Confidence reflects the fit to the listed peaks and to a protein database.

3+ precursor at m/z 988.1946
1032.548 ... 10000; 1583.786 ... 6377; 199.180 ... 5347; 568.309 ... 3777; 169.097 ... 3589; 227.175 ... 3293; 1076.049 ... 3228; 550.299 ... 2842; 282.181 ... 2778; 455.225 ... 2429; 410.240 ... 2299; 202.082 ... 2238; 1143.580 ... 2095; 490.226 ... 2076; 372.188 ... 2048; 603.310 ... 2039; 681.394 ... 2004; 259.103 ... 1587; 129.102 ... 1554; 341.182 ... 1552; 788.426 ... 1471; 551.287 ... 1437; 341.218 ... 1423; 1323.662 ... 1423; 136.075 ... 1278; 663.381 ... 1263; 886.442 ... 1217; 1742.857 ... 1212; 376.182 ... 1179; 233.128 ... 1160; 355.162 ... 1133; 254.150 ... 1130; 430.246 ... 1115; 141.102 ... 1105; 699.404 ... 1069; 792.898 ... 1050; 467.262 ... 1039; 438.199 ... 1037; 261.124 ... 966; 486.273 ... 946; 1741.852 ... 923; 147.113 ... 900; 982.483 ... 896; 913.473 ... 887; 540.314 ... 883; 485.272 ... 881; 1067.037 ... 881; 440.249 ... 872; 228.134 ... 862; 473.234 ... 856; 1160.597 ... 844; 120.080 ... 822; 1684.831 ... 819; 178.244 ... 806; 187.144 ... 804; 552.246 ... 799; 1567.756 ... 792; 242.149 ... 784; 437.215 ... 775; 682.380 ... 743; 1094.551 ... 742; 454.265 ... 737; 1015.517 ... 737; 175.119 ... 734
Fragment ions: 147.11 (y1), 376.18 (y4), 490.23 (y5), 603.31 (y6), 788.43 (y7), 1032.55 (y9), 1160.60 (y10), 1323.66 (y11), 1583.79 (y13), 1684.83 (y14), 1741.85 (y15), 1076.05 (y19^2+), 227.18 (b2), 341.22 (b3), 485.27 (b5), 699.40 (b7), 129.10 (y1-18), 1015.52 (y9-17), 1143.58 (y10-17), 1067.04 (y19-18^2+), 410.24 (b4-18), 467.26 (b5-18), 681.39 (b7-18), 682.38 (b7-17), 199.18 (a2), 141.10 (PA-28 internal), 169.10 (PA internal), 202.08 (NS internal), 228.13 (IN internal), 233.13 (PY-28 internal), 242.15 (LQ internal), 259.10 (NSG internal), 261.12 (PY internal), 282.18 (IPA internal), 372.19 (INSG internal), 430.25 (PFK(+57.02) internal), 552.25 (PYYQ internal), 568.31 (PALQGT internal), 120.08 (imm. F), 136.08 (imm. Y), 1742.86 (y15 iso1)
Candidate sequences: {"IINSGLTIPALQGTPYYQPFK(+57.02)LNGGDK": 0.90}
Modifications: carbamidomethylation on K21
Molecular formula: C136H212N34O40
Bond coverage: 16 of 26
Order not shown by the fragments: S4-G5, L6-T7, P9-Q12, P15-Y16, P19-F20, G24-D26

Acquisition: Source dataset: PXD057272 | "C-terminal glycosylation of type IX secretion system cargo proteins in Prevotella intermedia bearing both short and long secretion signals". Biological source: Prevotella intermedia ATCC 25611 = DSM 20706. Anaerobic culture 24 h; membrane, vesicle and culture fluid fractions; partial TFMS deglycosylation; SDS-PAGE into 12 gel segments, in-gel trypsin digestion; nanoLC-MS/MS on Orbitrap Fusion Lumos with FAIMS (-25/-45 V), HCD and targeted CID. Sample conditions: strain: ATCC 25611; medium: brain-heart infusion and tryptic soy broth with hemin, vitamin K and cysteine; time: 24 h growth. Cleaved with trypsin. Which instrument? Orbitrap Fusion Lumos.